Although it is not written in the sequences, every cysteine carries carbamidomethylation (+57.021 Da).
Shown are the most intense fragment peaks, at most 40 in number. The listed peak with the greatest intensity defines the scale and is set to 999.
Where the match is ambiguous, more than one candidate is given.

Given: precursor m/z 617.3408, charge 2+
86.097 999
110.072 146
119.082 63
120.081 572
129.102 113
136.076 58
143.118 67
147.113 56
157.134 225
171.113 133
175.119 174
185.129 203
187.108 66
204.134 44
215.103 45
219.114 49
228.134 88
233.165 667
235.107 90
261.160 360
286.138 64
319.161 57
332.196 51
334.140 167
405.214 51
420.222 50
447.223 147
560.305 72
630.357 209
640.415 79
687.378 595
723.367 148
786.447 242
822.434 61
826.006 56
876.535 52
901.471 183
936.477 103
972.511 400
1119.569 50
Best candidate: ALINVYLQDGK 0.90
Chemical formula: C56H92N14O17
Monoisotopic mass: 1232.6765 Da
Mass error: -7.6 ppm
Intensity explained: 34%
Backbone bonds with an ion: 9 of 10
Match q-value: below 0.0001
Precursor neutral mass: 1232.667 Da
Stretches of unproven order: A1-L2
Assigned peaks: 86.10 immonium L/I, 157.13 a2, 185.13 b2, 723.37 y6, 447.22 y4, 129.10 y1-H2O, 936.48 y8, 560.31 y5, 187.11 y2-NH3, 822.43 y7, 136.08 immonium Y, 319.16 y3, 147.11 y1, 405.21 YLQ internal, 204.13 y2
Probably mixed in: LFADVGPLSSAR/2 at m/z 616.84, with 175.12 y1, 261.16 b2, 332.20 b3, 420.22 y4, 630.36 y6, 687.38 y7, 786.45 y8, 901.47 y9, 972.51 y10

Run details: The sample comes from Myxococcus xanthus DK 1622. Digestion was done with trypsin. Acquisition instrument: Q Exactive.